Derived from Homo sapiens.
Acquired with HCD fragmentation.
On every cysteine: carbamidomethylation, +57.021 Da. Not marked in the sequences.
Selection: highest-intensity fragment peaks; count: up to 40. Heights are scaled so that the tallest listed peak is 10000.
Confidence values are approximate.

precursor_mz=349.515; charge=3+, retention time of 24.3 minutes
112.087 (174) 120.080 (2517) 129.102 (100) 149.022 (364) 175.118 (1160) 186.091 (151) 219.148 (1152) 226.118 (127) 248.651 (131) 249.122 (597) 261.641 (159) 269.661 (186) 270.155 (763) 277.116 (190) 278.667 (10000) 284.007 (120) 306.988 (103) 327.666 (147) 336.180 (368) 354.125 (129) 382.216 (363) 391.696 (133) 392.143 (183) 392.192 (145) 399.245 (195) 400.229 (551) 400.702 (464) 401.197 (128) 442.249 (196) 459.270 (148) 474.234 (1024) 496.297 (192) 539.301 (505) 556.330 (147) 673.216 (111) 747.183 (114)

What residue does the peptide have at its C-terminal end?
Arginine, symbol R.

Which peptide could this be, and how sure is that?
VFEDPQRR
Match confidence: 99%

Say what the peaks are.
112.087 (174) [imm(R-NH3)] 120.080 (2517) [imm(F)] 129.102 (100) [none] 149.022 (364) [none] 175.118 (1160) [y1] 186.091 (151) [none] 219.148 (1152) [a2] 226.118 (127) [int PQ] 248.651 (131) [none] 249.122 (597) [int FE-CO] 261.641 (159) [none] 269.661 (186) [none] 270.155 (763) [y4-NH3++] 277.116 (190) [int FE] 278.667 (10000) [y4++] 284.007 (120) [none] 306.988 (103) [none] 327.666 (147) [y5-NH3++] 336.180 (368) [y5++] 354.125 (129) [none] 382.216 (363) [int PQR] 391.696 (133) [y6-H2O++] 392.143 (183) [int FED] 392.192 (145) [y6-NH3++] 399.245 (195) [none] 400.229 (551) [none] 400.702 (464) [y6++] 401.197 (128) [none] 442.249 (196) [y3-NH3] 459.270 (148) [none] 474.234 (1024) [y7++] 496.297 (192) [none] 539.301 (505) [y4-NH3] 556.330 (147) [y4] 673.216 (111) [none] 747.183 (114) [none]